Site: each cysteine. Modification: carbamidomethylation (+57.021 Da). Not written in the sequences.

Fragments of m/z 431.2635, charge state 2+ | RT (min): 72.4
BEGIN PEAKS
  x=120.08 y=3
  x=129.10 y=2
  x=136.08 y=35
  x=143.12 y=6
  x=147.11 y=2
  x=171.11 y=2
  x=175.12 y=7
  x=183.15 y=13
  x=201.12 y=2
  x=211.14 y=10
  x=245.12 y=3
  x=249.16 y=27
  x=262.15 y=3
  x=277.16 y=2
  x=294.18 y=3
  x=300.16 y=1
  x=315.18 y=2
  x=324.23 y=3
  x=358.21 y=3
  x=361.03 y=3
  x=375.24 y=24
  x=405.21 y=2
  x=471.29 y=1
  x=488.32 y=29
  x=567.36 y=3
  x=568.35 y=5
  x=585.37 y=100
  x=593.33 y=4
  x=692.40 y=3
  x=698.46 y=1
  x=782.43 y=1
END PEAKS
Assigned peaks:
- 175.12: y1 +R
- 262.15: y2 +S
- 375.24: y3 +L
- 488.32: y4 +L
- 585.37: y5 +P
- 698.46: y6 +L
- 277.16: b2 +YL
- 245.12: y2-17
- 358.21: y3-17
- 471.29: y4-17
- 567.36: y5-18
- 568.35: y5-17
- 249.16: a2
- 183.15: int. LP-28
- 201.12: int. LS
- 211.14: int. LP
- 324.23: int. LPL
- 136.08: imm. Y
Assignment: YLPLLSR (confidence 0.99)
Molecular formula: C41H68N10O10
Calculated mass: 860.5120 Da
Mass error: +0.5 ppm
Residues the ladder does not order: none

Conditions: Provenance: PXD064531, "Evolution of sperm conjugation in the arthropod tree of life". Conditions of this sample: organism: Cuerna striata; material: spermatostyles (pooled from several males); extract: SDS-PAGE gel slice, in-gel tryptic digest; fraction: gel slice 3. Digestion enzyme: trypsin. Acquired on Orbitrap Fusion Lumos.